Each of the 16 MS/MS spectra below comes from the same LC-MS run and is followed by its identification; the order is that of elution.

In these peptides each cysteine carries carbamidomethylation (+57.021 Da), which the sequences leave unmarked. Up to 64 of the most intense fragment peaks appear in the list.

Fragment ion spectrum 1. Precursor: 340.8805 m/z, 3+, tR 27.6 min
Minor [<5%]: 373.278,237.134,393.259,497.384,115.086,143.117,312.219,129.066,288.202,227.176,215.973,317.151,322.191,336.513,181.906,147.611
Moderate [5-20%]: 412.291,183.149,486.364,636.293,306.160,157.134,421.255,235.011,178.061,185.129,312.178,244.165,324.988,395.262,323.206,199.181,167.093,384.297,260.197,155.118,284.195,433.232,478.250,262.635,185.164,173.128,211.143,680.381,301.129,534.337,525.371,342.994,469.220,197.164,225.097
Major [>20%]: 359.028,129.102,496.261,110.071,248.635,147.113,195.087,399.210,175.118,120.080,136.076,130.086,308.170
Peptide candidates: {"KVLALPSHR": "high"}
Mods: none
Precursor error: -4.2 ppm
Intensity explained: 32%
Precursor neutral mass: 1019.620 Da
Stretches of unproven order: K1-L3
Peak assignments:
- y4, 496.261
- imm H, 110.071
- y4^2, 248.635
- y3, 399.210
- y1, 175.118
- b4, 412.291
- y2, 312.178
- b4-17, 395.262
- a4, 384.297
- internal VLA, 284.195
- y4-18, 478.250
- b2-17, 211.143
- y6, 680.381
- b5, 525.371

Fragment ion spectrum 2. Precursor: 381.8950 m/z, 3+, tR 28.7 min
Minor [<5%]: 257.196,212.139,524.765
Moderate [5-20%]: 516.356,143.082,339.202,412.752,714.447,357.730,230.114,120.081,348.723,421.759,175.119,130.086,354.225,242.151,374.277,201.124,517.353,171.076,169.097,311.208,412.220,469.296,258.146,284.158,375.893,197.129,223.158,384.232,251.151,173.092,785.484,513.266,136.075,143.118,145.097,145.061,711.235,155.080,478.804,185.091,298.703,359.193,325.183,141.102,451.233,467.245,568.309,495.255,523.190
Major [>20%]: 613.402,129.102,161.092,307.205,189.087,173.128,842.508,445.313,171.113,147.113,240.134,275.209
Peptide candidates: {"TSLGATPAAVKK": "high"}
Mods: none
Precursor error: -2.4 ppm
Intensity explained: 85%
Precursor neutral mass: 1142.663 Da
Stretches of unproven order: T1-S2
Peak assignments:
- y6, 613.402
- y1-18, 129.102
- a2, 161.092
- y6^2, 307.205
- b2, 189.087
- internal SL-28, 173.128
- y9, 842.508
- y4, 445.313
- internal LG, 171.113
- y1, 147.113
- internal PAA, 240.134
- y2, 275.209
- y5, 516.356
- internal AA, 143.082
- internal PAAV, 339.202
- y9-18^2, 412.752
- y7, 714.447
- y7^2, 357.730
- internal GAT, 230.114
- y7-18^2, 348.723
- y9^2, 421.759
- y1-17, 130.086
- internal LGA, 242.151
- y3, 374.277
- internal SL, 201.124
- b2-18, 171.076
- internal PA, 169.097
- b5-18, 412.220
- y10-18^2, 469.296
- internal SLG, 258.146
- b3-18, 284.158
- parent-18^3, 375.893
- y4^2, 223.158
- internal AT, 173.092
- y8, 785.484
- b6-18, 513.266
- internal LG-28, 143.118
- internal AT-28, 145.097
- internal AT-18, 155.080
- b4, 359.193
- internal PA-28, 141.102
- y2-18, 257.196

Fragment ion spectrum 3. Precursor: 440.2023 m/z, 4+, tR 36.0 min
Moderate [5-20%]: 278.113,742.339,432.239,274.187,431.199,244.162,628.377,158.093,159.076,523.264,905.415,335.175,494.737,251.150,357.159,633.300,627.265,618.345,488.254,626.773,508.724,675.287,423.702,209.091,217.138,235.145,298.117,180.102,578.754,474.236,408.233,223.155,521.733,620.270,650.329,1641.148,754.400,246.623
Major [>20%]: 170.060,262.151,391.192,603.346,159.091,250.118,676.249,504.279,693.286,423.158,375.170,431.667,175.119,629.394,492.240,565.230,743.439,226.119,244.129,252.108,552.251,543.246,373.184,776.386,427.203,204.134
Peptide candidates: {"DKMINGGHYSYTESR": "high"}
Mods: none
Precursor error: -2.2 ppm
Intensity explained: 35%
Protein: protein deglycase (Park7, G3IEU2)
Precursor neutral mass: 1756.780 Da
Stretches of unproven order: D1-K2
Peak assignments:
- y2, 262.151
- y3, 391.192
- b3, 375.170
- y1, 175.119
- y4, 492.240
- b2-18, 226.119
- b2, 244.129
- internal GGH, 252.108
- b10^2, 552.251
- b10-18^2, 543.246
- y3-18, 373.184
- b8^2, 427.203
- y6, 742.339
- y1-17, 158.093
- b3-18, 357.159
- y11-17^2, 627.265
- b4, 488.254
- y11-18^2, 626.773
- y10^2, 578.754
- y4-18, 474.236
- y8^2, 521.733
- y4^2, 246.623

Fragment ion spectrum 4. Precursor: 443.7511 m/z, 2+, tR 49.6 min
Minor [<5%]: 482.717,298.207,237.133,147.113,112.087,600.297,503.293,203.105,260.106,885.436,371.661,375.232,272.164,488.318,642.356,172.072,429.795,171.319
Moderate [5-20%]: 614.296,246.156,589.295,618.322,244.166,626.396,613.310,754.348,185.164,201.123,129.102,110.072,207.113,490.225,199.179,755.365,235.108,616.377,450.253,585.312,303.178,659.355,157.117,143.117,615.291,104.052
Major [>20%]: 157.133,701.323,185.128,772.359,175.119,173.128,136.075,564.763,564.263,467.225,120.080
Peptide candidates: {"ALLVEDAR": "high"}
Mods: none
Precursor error: -4.9 ppm
Intensity explained: 30%
Protein: FAST kinase domain-containing protein 4 (Tbrg4, G3HMC7)
Precursor neutral mass: 885.488 Da
Stretches of unproven order: A1-L2, E5-D6
Peak assignments:
- a2, 157.133
- b2, 185.128
- y1, 175.119
- y2, 246.156
- y5, 589.295
- y4, 490.225
- imm R-17, 112.087

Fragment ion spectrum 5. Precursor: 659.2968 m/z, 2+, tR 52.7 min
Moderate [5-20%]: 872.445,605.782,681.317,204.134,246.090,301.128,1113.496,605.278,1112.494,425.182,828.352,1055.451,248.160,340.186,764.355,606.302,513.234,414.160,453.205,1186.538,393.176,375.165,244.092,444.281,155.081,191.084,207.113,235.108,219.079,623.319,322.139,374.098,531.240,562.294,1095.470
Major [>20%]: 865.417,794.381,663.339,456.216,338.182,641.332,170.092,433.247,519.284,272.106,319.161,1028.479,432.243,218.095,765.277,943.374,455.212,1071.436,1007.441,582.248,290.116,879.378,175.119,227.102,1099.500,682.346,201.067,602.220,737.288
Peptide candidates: {"MSAYAMGSSTVGR": "high"}
Mods: none
Precursor error: -4.7 ppm
Intensity explained: 32%
Precursor neutral mass: 1316.579 Da
Stretches of unproven order: G7-S8, S9-G12
Peak assignments:
- y9, 865.417
- y8, 794.381
- y7, 663.339
- y5, 519.284
- b3-18, 272.106
- y10, 1028.479
- b3, 290.116
- y1, 175.119
- b2-18, 201.067
- y12, 1186.538
- internal SAYA, 393.176
- a2, 191.084
- b2, 219.079
- internal SAY, 322.139
Likely interfering peptide: NMQDM(ox)VEDYR (2+, m/z 658.76): b2 246.090, y2 338.182, y3 453.205, y4 582.248, y5 681.317, y6 828.352, y7 943.374, y8 1071.436

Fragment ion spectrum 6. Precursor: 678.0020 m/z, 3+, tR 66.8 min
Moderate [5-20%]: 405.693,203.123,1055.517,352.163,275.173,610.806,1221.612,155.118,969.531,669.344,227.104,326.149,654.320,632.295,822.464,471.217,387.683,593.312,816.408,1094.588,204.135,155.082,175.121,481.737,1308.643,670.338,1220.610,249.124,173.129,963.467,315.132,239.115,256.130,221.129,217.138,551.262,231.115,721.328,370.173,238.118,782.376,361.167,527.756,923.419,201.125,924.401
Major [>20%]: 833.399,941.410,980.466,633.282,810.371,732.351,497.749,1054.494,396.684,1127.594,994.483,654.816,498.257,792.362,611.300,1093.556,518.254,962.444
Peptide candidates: {"GPTEQLVSPEPEVHDIER": "fairly high"}
Mods: none
Precursor error: -3.3 ppm
Intensity explained: 13%
Precursor neutral mass: 2030.984 Da
Stretches of unproven order: G1-P2, E4-V7, P9-E10, P11-V13, H14-E17
Peak assignments:
- y8^2, 497.749
- y8, 994.483
- y10^2, 610.806
- y10 isotope, 1221.612
- y5, 669.344
- y11^2, 654.320
- b2, 155.082
- y1, 175.121
- y10, 1220.610
- b3, 256.130
- b3-18, 238.118

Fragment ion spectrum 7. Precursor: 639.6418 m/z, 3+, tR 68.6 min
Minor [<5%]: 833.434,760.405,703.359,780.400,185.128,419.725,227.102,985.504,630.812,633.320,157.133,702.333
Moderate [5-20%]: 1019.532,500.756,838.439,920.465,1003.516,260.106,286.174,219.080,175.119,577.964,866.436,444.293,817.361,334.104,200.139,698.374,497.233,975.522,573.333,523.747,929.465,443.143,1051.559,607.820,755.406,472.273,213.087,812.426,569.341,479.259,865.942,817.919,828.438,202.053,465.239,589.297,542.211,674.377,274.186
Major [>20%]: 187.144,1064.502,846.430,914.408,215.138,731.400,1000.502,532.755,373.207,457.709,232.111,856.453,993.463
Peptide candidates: {"LRDLAEGTFPDDDVPEK": "high"}
Mods: none
Precursor error: -6.7 ppm
Intensity explained: 24%
Precursor neutral mass: 1915.904 Da
Stretches of unproven order: L1-A5, P15-K17
Peak assignments:
- y8, 914.408
- y3, 373.207
- y8^2, 457.709
- b8, 856.453
- b8-18, 838.439
- b9, 1003.516
- y7, 817.361
- b6, 698.374
- a9, 975.522
- internal PDDD, 443.143
- b7, 755.406
- y4, 472.273
- b5, 569.341
- internal PDDDV, 542.211
- b8-18^2, 419.725
- b9-18, 985.504
- y6, 702.333

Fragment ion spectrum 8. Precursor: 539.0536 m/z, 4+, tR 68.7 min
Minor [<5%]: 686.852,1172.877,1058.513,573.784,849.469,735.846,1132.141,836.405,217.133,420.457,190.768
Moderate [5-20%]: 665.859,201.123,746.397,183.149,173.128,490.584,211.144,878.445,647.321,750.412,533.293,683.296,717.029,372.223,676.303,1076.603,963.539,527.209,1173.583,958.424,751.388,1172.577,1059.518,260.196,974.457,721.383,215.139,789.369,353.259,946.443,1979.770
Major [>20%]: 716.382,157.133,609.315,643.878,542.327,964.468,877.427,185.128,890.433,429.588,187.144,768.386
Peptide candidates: {"LKPDEGGAVPILNVSYKPQK": "fairly high"}
Mods: none
Precursor error: -1.8 ppm
Intensity explained: 15%
Protein: ATP-binding cassette sub-family E member 1 (H671_3g9711, A0A061I9K1)
Precursor neutral mass: 2152.185 Da
Stretches of unproven order: L1-A8, P10-I11, S15-K17, P18-K20
Peak assignments:
- y11^2, 643.878
- y11^3, 429.588
- b8, 768.386
- y6, 750.412
- y3, 372.223
- y9, 1076.603
- y8, 963.539
- y7, 849.469

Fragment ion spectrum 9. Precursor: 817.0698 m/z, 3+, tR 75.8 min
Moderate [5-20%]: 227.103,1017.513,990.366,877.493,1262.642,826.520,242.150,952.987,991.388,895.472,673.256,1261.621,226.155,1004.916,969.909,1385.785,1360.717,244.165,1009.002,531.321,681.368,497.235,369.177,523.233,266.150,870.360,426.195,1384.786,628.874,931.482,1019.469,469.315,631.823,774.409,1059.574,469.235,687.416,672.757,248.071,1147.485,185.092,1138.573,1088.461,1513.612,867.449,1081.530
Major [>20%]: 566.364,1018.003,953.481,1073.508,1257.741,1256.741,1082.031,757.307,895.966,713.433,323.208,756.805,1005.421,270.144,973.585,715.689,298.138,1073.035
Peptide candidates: {"SSIQEDGVSSVVSDKDEGVLAATR": "fairly high"}
Mods: none
Precursor error: -4.3 ppm
Intensity explained: 15%
Protein: PEST proteolytic signal-containing nuclear protein (I79_013801, G3HSH0)
Precursor neutral mass: 2448.188 Da
Stretches of unproven order: S1-I3, G7-V11, S13-D14, D16-E17, G18-V19, L20-R24
Peak assignments:
- b3-18, 270.144
- y21-17^2, 1073.035
- y20^2, 1017.513
- y19^2, 952.987
- y18^2, 895.472
- y12, 1261.621
- y13, 1360.717
- y20-17^2, 1009.002
- y5, 531.321
- y9, 931.482
- y10, 1059.574
- y7, 687.416
- y21^2, 1081.530

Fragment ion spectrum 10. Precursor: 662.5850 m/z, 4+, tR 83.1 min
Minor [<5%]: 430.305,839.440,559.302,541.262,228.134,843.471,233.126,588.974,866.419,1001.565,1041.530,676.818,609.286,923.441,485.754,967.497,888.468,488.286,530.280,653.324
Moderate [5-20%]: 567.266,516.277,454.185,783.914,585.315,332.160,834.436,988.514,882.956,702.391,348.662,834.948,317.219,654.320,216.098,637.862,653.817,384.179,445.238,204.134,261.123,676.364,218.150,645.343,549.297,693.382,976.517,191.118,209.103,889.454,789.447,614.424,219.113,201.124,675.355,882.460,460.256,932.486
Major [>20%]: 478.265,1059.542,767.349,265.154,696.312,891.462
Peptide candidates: {"HAMNLEAVNTYEGTHDIHALILGK": "high"}
Mods: none
Precursor error: -4.3 ppm
Intensity explained: 39%
Precursor neutral mass: 2646.311 Da
Stretches of unproven order: H1-A2, M3-N4, G13-H18, A19-L20, G23-K24
Peak assignments:
- b7, 767.349
- b6, 696.312
- y16^2, 891.462
- b5, 567.266
- b4, 454.185
- y14^2, 783.914
- y15^2, 834.436
- y16-17^2, 882.956
- y13^2, 702.391
- b6^2, 348.662
- y3, 317.219
- y12^2, 637.862
- b7^2, 384.179
- y2, 204.134
- y13-18^2, 693.382
- y18^2, 976.517
- b2, 209.103
- y6, 614.424
- y16-18^2, 882.460
- y17-17^2, 932.486
- y4, 430.305
- b10^2, 541.262
- b8, 866.419
- y18-18^2, 967.497

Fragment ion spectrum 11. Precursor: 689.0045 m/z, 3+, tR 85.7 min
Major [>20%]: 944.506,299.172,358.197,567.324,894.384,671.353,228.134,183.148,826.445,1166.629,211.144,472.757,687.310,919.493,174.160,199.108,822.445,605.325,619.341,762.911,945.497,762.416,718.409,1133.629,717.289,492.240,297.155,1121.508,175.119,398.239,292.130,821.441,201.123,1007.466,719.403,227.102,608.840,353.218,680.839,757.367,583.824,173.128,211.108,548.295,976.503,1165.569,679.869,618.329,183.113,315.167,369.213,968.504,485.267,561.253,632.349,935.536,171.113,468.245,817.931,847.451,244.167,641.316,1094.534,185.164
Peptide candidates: {"KGEESESFLNPELLETSR": "high"}
Mods: none
Precursor error: -4.6 ppm
Intensity explained: 22%
Protein: E3 ubiquitin-protein ligase RBBP6 (Rbbp6, A0A9J7FVJ3)
Precursor neutral mass: 2063.992 Da
Stretches of unproven order: K1-E3, E4-F8, E15-S17
Peak assignments:
- y8, 944.506
- b8, 894.384
- y8^2, 472.757
- y5, 605.325
- y6, 718.409
- y4, 492.240
- b3-18, 297.155
- b10, 1121.508
- y1, 175.119
- b9, 1007.466
- b3, 315.167
- b10^2, 561.253
- y7, 847.451

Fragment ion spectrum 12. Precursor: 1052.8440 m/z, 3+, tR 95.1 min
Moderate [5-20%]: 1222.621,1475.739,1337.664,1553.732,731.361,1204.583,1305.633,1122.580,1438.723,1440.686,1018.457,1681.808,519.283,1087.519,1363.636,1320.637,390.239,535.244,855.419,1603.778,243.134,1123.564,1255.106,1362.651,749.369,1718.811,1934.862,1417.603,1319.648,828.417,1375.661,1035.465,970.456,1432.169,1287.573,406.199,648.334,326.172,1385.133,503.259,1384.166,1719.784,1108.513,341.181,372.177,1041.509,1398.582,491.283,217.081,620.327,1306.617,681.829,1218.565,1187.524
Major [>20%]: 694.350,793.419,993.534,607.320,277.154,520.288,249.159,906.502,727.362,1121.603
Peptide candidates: {"IYLEETPDKSEGIQDTDTQSLVSSPFTR": "high"}
Mods: none
Precursor error: -1.4 ppm
Intensity explained: 83%
Precursor neutral mass: 3155.510 Da
Stretches of unproven order: I1-Y2, P7-E11, P25-R28
Peak assignments:
- y6, 694.350
- y7, 793.419
- y9, 993.534
- y5, 607.320
- b2, 277.154
- y4, 520.288
- a2, 249.159
- y8, 906.502
- y10, 1121.603
- y11, 1222.621
- b13, 1475.739
- y12, 1337.664
- y14, 1553.732
- b6-18, 731.361
- y22^2, 1204.583
- b11, 1305.633
- y13, 1438.723
- y26^2, 1440.686
- b18^2, 1018.457
- y15, 1681.808
- b4, 519.283
- y12-17, 1320.637
- b3, 390.239
- b14, 1603.778
- internal LE, 243.134
- y23^2, 1255.106
- b12, 1362.651
- b6, 749.369
- b15, 1718.811
- b17, 1934.862
- y24^2, 1319.648
- b7-18, 828.417
- y25-17^2, 1375.661
- b26-18^2, 1432.169
- internal YLE, 406.199
- b5, 648.334
- y4-17, 503.259
- y25^2, 1384.166
- internal PDK, 341.181
- internal LEE, 372.177
- a4, 491.283
- internal SE, 217.081
- a5, 620.327
- b12^2, 681.829

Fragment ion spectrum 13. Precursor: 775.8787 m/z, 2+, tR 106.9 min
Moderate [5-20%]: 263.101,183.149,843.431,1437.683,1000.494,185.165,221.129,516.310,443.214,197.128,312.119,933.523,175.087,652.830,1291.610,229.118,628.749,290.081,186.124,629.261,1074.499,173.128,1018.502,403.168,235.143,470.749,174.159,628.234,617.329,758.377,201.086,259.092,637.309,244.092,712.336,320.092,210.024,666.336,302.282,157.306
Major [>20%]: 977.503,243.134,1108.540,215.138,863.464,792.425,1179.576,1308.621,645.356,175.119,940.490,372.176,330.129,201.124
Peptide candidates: {"IEEAMNAFEELVR": "high"}
Mods: none
Precursor error: -1.2 ppm
Intensity explained: 63%
Precursor neutral mass: 1549.743 Da
Stretches of unproven order: E10-V12
Peak assignments:
- y8, 977.503
- b2, 243.134
- y9, 1108.540
- a2, 215.138
- y7, 863.464
- y6, 792.425
- y10, 1179.576
- y11, 1308.621
- y5, 645.356
- y1, 175.119
- b3, 372.176
- internal EEA, 330.129
- y12, 1437.683
- y4, 516.310
- b4, 443.214
- internal EEA-18, 312.119
- y11-17, 1291.610
- internal EA, 201.086
- internal EE, 259.092

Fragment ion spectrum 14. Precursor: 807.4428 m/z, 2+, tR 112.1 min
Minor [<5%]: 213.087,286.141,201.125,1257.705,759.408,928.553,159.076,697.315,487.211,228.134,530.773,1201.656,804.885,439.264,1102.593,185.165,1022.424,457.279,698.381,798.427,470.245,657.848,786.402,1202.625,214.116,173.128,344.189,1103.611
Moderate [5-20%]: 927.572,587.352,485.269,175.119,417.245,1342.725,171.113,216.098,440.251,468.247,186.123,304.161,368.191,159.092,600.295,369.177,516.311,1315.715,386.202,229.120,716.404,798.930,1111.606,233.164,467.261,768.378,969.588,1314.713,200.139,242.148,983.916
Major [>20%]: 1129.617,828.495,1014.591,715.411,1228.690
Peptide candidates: {"LGTNVDSVLQAVIER": "high"}
Mods: none
Precursor error: -4.6 ppm
Intensity explained: 75%
Precursor neutral mass: 1612.871 Da
Stretches of unproven order: L1-G2
Peak assignments:
- y10, 1129.617
- y7, 828.495
- y9, 1014.591
- y6, 715.411
- y11, 1228.690
- y8, 927.572
- y5, 587.352
- b5, 485.269
- y1, 175.119
- y3, 417.245
- y12, 1342.725
- b2, 171.113
- internal TN, 216.098
- b5-17, 468.247
- internal NV-28, 186.123
- y2, 304.161
- b4-18, 368.191
- b6, 600.295
- b4-17, 369.177
- y4, 516.311
- b4, 386.202
- parent-17^2, 798.930
- y10-18, 1111.606
- b5-18, 467.261
- b8-18, 768.378
- internal LQ, 242.148
- internal GT, 159.076
- a5, 457.279
- y6-17, 698.381
- parent-18^2, 798.427
- b8, 786.402
- internal NV, 214.116

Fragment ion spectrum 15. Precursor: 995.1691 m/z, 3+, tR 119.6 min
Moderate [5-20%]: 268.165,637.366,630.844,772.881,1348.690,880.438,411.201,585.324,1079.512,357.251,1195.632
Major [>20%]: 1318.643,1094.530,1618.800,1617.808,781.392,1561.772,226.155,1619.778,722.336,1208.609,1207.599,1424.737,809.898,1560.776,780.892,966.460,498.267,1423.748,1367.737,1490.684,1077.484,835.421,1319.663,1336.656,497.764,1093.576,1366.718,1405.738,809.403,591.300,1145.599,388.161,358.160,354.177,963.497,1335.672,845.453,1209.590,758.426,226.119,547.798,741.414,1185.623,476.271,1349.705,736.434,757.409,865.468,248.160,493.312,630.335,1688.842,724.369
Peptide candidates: {"GSPKPAVVEEVTTAGPQQIQMLMDEVTK": "high"}
Mods: none
Precursor error: -6.3 ppm
Intensity explained: 71%
Protein: Methionine--tRNA ligase, cytoplasmic (Mars1, G3HW44)
Precursor neutral mass: 2982.485 Da
Stretches of unproven order: G1-V7, P16-Q17, E25-V26, T27-K28
Peak assignments:
- y11-17, 1318.643
- y9, 1094.530
- y14 isotope, 1618.800
- y14, 1617.808
- y13^2 isotope, 781.392
- y13 isotope, 1561.772
- internal PK, 226.155
- y6, 722.336
- y10 isotope, 1208.609
- y10, 1207.599
- y14^2 isotope, 809.898
- y13, 1560.776
- y13^2, 780.892
- y8, 966.460
- internal QQIQ, 498.267
- b15, 1423.748
- y9-17, 1077.484
- y7, 835.421
- b10^2, 497.764
- b11, 1093.576
- b14, 1366.718
- b15-18, 1405.738
- y14^2, 809.403
- y5, 591.300
- internal VEE, 358.160
- internal PQQ, 354.177
- y11, 1335.672
- internal PQ, 226.119
- y4, 476.271
- b14-17, 1349.705
- b8, 736.434
- b9, 865.468
- y2, 248.160
- internal PKPAV, 493.312
- y15, 1688.842
- internal PAV, 268.165
- b7, 637.366
- b14-18, 1348.690
- b18-17^2, 880.438
- internal GPQQ, 411.201

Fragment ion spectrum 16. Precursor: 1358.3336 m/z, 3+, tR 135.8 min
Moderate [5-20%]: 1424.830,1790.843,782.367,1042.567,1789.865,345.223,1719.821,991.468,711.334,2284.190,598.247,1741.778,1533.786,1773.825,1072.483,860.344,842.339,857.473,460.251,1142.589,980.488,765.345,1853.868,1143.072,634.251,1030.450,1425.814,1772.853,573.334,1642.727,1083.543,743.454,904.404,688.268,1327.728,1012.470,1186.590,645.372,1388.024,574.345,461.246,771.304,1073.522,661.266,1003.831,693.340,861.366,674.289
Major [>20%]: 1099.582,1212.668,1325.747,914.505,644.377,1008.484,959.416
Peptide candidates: {"AFVGWYNGLPENQELAPDLSCDTAVILGQGNVALDVAR": "fairly high"}
Mods: only the fixed ones
Precursor error: -5.2 ppm
Intensity explained: 61%
Protein: NADPH:adrenodoxin oxidoreductase, mitochondrial (Fdxr, A0A8C2LAK7)
Precursor neutral mass: 4071.979 Da
Stretches of unproven order: A1-L9, P10-A16, P17-A24, V36-R38
Peak assignments:
- y11, 1099.582
- y12, 1212.668
- y13, 1325.747
- y9, 914.505
- y6, 644.377
- b9, 1008.484
- y14, 1424.830
- y10, 1042.567
- b16, 1789.865
- y3, 345.223
- b9-17, 991.468
- internal PENQEL, 711.334
- y22, 2284.190
- internal PENQE, 598.247
- y8, 857.473
- y4, 460.251
- y22^2, 1142.589
- b16-17, 1772.853
- y5, 573.334
- y7, 743.454

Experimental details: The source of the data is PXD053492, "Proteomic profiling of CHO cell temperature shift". Taxon: Cricetulus griseus. Sample conditions: strain: CHO-K1 (monoclonal antibody producing); material: cells; medium: SFM-II; treatment: 37 °C (no shift). The proteins underwent trypsin digestion. The fragmentation method was HCD, and the measurements were made on Orbitrap Eclipse.